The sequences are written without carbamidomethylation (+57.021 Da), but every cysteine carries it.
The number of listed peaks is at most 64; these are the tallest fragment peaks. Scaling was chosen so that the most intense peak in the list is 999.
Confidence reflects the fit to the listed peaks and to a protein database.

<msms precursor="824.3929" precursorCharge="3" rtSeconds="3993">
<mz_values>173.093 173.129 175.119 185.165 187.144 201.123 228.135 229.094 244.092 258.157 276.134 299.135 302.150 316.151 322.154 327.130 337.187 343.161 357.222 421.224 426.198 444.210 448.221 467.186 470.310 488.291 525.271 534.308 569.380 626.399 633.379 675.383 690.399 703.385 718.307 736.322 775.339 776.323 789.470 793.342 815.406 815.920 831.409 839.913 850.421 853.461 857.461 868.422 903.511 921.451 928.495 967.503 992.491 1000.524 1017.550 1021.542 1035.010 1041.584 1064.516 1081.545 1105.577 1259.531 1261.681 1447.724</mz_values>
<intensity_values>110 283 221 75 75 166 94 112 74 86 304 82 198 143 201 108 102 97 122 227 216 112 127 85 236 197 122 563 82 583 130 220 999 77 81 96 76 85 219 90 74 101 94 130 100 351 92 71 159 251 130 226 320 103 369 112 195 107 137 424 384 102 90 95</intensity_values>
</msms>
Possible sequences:
  ATFQSNSGPGN[Deamidated]GGTINNYGVLVM[Oxidation]R [90%]
Modifications: deamidation on N11 and oxidation on M23; Elemental formula: C104H163N31O37S; Explained intensity: 62%; Cleavages seen: 13 of 23; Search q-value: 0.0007; Taxon: Ectocarpus siliculosus; Observed mass: 2470.157 Da
Identified fragments: 690.40: y6, 626.40: y6-CH4SO, 534.31: y4, 1081.55: y9, 1017.55: y9-CH4SO, 853.46: y7, 276.13: int(FQ), 470.31: y4-CH4SO, 421.22: y3, 967.50: y8, 175.12: y1, 322.15: y2, 302.15: b3-H2O, 903.51: y8-CH4SO, 1064.52: y9-NH3, 633.38: y5, 839.91: y16(2+), 448.22: b4, 357.22: y3-CH4SO, 229.09: int(NN), 173.09: b2, 327.13: int(GPGN[Deamidated]), 1259.53: b14-H2O, 337.19: y6-NH3(2+), 736.32: b7, 831.41: y16-NH3(2+), 228.14: int(IN), 793.34: b8, 258.16: y2-CH4SO, 776.32: b8-NH3, 569.38: y5-CH4SO, 299.14: int(SGPG), 718.31: b7-H2O, 775.34: b8-H2O, 868.42: y17(2+)

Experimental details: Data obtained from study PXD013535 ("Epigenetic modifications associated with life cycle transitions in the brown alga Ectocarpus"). Taxon: Ectocarpus siliculosus. The sample: strain: Ec32; material: histones from isolated nuclei; extract: acid-extracted histones, SDS-PAGE gel band, protease digest. Digestion of the proteins employed trypsin. The instrument was Q Exactive HF-X, and the fragmentation method was HCD.